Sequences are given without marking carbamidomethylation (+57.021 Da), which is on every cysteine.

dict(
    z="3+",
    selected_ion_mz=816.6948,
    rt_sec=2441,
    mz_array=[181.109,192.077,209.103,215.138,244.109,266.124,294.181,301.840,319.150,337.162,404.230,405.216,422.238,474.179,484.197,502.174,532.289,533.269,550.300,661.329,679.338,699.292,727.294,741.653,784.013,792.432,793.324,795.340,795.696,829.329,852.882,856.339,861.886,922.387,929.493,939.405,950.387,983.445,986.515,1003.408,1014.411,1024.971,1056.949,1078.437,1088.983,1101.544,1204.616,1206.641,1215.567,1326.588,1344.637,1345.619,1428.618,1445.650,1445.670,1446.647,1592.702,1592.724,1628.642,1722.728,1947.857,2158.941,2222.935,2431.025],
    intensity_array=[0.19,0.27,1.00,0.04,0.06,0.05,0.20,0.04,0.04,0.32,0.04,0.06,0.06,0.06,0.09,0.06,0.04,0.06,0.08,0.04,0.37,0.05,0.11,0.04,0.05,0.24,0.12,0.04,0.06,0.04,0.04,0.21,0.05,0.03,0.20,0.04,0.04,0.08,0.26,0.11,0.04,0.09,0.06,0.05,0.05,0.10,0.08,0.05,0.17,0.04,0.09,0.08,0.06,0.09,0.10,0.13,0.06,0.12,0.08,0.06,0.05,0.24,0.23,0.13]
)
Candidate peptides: {"AHQM[+15.9949]GWEFTENDGHIEQQFK": "firm"}
Mods: oxidation on M4
Calculated mass: 2447.0601 Da
Explained intensity: 67%
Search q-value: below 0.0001
From protein: Aminopeptidase (SMACR_00380, A0A8S8ZP02)
Residues: 742-761
Protein's organism: Sordaria macrospora
Precursor neutral mass: 2447.063 Da
Annotation: {"b2": 209.103, "y5": 679.338, "b3": 337.162, "y8": 986.515, "y6": 792.432, "y18-17": 2222.935, "b7": 856.339, "y7": 929.493, "y2": 294.181, "a2": 181.109, "y10": 1215.567, "y13": 1592.724, "b6": 727.294, "b8": 1003.408, "y9": 1101.544, "y12": 1445.670, "y11": 1344.637, "b4": 484.197, "y4": 550.300, "y4-17": 533.269, "y12-17": 1428.618, "GW internal": 244.109, "y3-17": 405.216, "y3": 422.238, "y16-17": 1947.857, "HQ internal": 266.124, "y5-18": 661.329, "b3-18": 319.150, "y11-18": 1326.588, "y14-17^2": 852.882, "y4-18": 532.289, "y3-18": 404.230, "b8-64": 939.405}

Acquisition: The sample was prepared from Sordaria macrospora. Sample details: strain: R19027 (wild type); genotype: wild type; genome: PRJNA391581; material: mycelium; time: 7 days; medium: BMM liquid medium; method: trypsin digestion, pH 8. Proteolytic enzyme: trypsin.